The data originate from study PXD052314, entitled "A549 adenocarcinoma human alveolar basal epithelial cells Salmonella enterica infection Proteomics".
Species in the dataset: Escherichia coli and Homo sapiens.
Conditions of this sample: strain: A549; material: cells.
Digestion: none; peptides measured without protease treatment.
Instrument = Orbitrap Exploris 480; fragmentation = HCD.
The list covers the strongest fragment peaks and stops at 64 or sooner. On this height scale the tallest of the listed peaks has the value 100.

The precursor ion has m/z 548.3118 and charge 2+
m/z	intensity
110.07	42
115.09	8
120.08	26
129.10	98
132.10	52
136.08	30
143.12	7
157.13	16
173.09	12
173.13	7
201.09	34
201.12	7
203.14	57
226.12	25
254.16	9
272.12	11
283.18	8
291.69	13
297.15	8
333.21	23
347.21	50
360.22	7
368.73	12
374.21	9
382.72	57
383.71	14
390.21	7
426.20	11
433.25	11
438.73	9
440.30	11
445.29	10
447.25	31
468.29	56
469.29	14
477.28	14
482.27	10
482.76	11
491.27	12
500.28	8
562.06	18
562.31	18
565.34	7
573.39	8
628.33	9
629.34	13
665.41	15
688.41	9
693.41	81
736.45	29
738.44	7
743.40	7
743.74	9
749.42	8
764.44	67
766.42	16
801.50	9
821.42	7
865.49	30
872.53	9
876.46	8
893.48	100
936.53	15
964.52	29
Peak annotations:
- 132.10: y_1+
- 203.14: y_2+
- 628.33: y_6+
- 254.16: b_2+
- 468.29: b_4+
- 565.34: b_5+
- 283.18: b_5++
- 693.41: b_6+
- 347.21: b_6++
- 764.44: b_7+
- 382.72: b_7++
- 893.48: b_8+
- 447.25: b_8++
- 964.52: b_9+
- 482.76: b_9++
- 491.27: y_9-NH3++
- 374.21: b_7-NH3++
- 876.46: b_8-NH3+
- 438.73: b_8-NH3++
- 665.41: a_6+
- 736.45: a_7+
- 865.49: a_8+
- 936.53: a_9+
- 173.09: int AE-CO
- 201.09: int AE
- 226.12: int PQ
- 272.12: int AEA
- 297.15: int PQA
- 426.20: int PQAE
Best candidate: PRTLPQAEAL - confident, 99%
Modifications: none | Formula: C48H82N14O15 | Theoretical neutral mass: 1094.6084 Da | Precursor error: +0.6 ppm | Backbone bonds with an ion: 7 of 9 | Protein match: GTP:AMP phosphotransferase AK3, mitochondrial (AK3, Q9UIJ7)